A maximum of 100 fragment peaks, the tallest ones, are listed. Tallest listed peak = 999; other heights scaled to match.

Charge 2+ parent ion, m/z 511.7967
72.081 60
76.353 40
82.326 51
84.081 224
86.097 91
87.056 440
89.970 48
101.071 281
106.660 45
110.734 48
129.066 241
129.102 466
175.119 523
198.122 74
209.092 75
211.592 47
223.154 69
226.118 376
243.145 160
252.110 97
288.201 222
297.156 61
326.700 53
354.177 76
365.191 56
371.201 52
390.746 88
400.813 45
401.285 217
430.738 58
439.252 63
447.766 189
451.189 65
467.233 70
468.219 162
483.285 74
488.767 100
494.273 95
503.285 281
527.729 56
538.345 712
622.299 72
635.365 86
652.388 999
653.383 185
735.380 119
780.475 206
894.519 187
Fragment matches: 175.119 [y1]; 288.201 [y2]; 401.285 [y3]; 538.345 [y4]; 652.388 [y5]; 326.700 [y5^2+]; 780.475 [y6]; 390.746 [y6^2+]; 894.519 [y7]; 447.766 [y7^2+]; 483.285 [y8^2+]; 129.066 [b2]; 371.201 [b4]; 622.299 [b6]; 735.380 [b7]; 635.365 [y5-NH3]; 439.252 [y7-NH3^2+]; 354.177 [b4-NH3]; 467.233 [b5-H2O]; 468.219 [b5-NH3]; 101.071 [a2]; 503.285 [precursor-NH3^2+]; 243.145 [internal-NK]; 252.110 [internal-NH]; 365.191 [internal-NHI]; 84.081 [K-NH3 immonium]; 86.097 [L/I immonium]; 87.056 [N immonium]
Best hit: GANKNHIIR
Match probability: 0.99
Other contenders: none close
Chemical formula: C43H75N17O12; Cleavages seen: 8 of 8; Protein match: Glycerol kinase (glpK, E6MJW5); Protein positions: 368-376; Taxon: Pseudoramibacter alactolyticus; Residues whose order the peaks leave open: none

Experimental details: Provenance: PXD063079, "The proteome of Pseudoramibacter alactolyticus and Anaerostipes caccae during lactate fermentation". The study covers Anaerostipes caccae and Pseudoramibacter alactolyticus. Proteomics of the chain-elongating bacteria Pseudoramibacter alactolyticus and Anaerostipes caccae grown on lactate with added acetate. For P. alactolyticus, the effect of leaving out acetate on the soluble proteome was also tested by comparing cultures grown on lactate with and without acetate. Sample details: material: cells; time: mid-exponential phase. The digesting enzyme was trypsin. Tandem mass spectra were obtained on Q Exactive by means of HCD fragmentation.